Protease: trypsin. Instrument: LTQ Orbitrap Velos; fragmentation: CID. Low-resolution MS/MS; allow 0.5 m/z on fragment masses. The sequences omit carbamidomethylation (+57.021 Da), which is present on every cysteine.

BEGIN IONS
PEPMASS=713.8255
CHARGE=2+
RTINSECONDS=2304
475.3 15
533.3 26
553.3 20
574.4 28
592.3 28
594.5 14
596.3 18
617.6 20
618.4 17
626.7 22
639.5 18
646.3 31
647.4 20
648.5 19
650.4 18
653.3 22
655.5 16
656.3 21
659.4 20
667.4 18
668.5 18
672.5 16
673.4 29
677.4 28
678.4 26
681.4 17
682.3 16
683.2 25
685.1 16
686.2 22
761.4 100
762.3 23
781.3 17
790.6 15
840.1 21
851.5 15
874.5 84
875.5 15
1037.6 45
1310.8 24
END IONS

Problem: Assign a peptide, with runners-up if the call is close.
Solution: SSSQYIDLNDER
Estimated confidence: confident, 99%

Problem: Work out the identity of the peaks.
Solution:
ion	m/z
y4	533.3
b5	553.3
y5	646.3
y6	761.4
y6 M+1	762.3
b7	781.3
y7	874.5
y7 M+1	875.5
y8	1037.6

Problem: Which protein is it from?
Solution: Calcium-channel protein CCH1 (CCH1, P50077), residues 130 to 141.

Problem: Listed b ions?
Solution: b5 and b7.

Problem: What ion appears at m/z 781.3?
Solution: mz=781.3; ion=b7; description=the first 7 residues (SSSQYID), charge 1+

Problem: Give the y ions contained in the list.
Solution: y4, y5, y6, y7 and y8.